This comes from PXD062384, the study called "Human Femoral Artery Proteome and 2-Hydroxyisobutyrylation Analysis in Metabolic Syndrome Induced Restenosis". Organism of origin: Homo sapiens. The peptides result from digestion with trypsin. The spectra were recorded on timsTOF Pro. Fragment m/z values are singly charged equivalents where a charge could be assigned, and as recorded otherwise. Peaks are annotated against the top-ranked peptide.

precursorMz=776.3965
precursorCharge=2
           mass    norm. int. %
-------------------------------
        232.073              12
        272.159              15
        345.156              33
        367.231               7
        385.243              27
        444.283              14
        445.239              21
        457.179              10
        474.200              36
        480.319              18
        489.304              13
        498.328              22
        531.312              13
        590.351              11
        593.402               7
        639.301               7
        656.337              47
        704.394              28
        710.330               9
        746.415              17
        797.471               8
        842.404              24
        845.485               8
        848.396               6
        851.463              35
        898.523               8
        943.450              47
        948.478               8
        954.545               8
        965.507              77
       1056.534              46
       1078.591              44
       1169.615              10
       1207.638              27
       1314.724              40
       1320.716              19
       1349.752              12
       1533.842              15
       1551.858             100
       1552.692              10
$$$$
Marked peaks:
965.51	y8
1078.59	y9
474.20	b4
851.46	y7
345.16	b3
704.39	y6
1207.64	y10
1320.72	y11
489.30	y4
232.07	b2
590.35	y5
457.18	b4-NH3
948.48	y8-NH3
848.40	b7
Top candidate: CQLEINFNTLQTK
Estimated probability: 0.99
Modified residues: none
Mass error: +1.4 ppm
Bond coverage: 8 of 12
Observed mass: 1550.778 Da